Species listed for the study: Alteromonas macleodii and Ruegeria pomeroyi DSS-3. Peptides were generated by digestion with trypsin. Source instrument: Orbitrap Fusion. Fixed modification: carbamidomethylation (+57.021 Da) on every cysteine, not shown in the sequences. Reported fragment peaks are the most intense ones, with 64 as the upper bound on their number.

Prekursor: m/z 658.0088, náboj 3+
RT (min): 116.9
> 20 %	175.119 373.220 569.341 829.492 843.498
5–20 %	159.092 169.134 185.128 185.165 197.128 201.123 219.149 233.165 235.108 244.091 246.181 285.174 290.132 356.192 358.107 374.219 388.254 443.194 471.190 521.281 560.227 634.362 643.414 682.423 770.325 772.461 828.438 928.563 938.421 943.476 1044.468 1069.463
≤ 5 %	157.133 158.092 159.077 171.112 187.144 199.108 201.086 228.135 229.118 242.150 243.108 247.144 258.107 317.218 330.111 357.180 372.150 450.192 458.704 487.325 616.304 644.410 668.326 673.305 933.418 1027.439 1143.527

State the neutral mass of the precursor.
Take the m/z, subtract 1.00728, multiply what remains by 3, and you get 1971.005 Da.

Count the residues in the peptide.
17 residues long.

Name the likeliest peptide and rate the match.
WMGGQLNEQVFLPVPTR - very strong

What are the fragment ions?
y5+ 569.341
y3+ 373.220
y7+ 829.492
y1+ 175.119
y3-NH3+ 356.192
y6+ 682.423
internal PV-CO 169.134
internal NE 244.091
internal VF-CO 219.149
imm W 159.092
internal PV 197.128
y8+ 928.563
b5+ 560.227
y5++ 285.174
a2+ 290.132
b7-NH3+ 770.325
internal VF 247.144
internal PT-CO 171.112
b10+ 1143.527
b9-NH3+ 1027.439
internal EQ 258.107
internal PT 199.108
y1-NH3+ 158.092
internal NEQ 372.150
y4-NH3++ 228.135
internal LNE 357.180
internal QL 242.150
internal GGQ 243.108

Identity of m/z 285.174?
The peak at m/z 285.174 comes from y5++, that is, the last 5 residues (PVPTR), charge 2+.

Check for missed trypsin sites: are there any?
None were missed.